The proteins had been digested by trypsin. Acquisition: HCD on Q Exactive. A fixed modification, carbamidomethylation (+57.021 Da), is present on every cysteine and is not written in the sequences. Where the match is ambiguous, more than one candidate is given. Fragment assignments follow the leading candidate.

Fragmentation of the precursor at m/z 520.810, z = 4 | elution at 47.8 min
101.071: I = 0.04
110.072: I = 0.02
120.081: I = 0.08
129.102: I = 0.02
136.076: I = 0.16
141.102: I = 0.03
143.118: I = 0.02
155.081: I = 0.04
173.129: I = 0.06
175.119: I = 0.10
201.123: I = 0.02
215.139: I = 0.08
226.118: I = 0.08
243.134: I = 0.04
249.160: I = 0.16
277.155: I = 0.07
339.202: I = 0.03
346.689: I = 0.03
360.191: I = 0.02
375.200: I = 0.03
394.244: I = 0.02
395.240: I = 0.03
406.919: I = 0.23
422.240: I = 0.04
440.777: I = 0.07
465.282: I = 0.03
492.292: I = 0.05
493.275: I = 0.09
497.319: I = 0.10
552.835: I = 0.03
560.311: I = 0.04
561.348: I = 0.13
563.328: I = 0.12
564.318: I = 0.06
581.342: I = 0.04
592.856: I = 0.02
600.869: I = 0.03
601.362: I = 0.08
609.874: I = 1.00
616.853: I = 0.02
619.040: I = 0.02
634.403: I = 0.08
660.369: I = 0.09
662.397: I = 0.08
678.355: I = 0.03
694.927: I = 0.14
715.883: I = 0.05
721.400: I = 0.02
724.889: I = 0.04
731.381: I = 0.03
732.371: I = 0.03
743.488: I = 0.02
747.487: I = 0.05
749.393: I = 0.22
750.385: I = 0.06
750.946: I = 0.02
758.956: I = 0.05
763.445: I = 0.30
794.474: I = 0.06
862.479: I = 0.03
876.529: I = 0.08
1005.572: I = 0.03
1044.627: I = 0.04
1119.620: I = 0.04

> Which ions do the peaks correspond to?
175.119 -> y1 | 743.488 -> y6 | 440.777 -> y7^2+ | 497.319 -> y8^2+ | 561.348 -> y9^2+ | 609.874 -> y10^2+ | 406.919 -> y10^3+ | 694.927 -> y12^2+ | 758.956 -> y13^2+ | 794.474 -> y14^2+ | 619.040 -> y17^3+ | 226.118 -> b3 | 493.275 -> b6 | 564.318 -> b7 | 749.393 -> b9 | 862.479 -> b10 | 552.835 -> y9-NH3^2+ | 600.869 -> y10-H2O^2+ | 601.362 -> y10-NH3^2+ | 731.381 -> b9-H2O | 732.371 -> b9-NH3 | 660.369 -> b14-H2O^2+ | 141.102 -> a2 | 465.282 -> a6 | 721.400 -> a9 | 155.081 -> int. PG | 173.129 -> int. SL-CO | 201.123 -> int. SL | 339.202 -> int. LPQ | 422.240 -> int. PGPGL | 101.071 -> immonium Q | 110.072 -> immonium H

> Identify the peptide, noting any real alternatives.
APGPGLAQGLPQLHSLVLRR
Confidence in the match: near certain, 99%
Runners-up: none
Probably mixed in: YLTVAAVFR, charge 2, m/z 520.30; its peaks: 277.155 -> b2 | 492.292 -> y4 | 563.328 -> y5 | 662.397 -> y6 | 763.445 -> y7 | 876.529 -> y8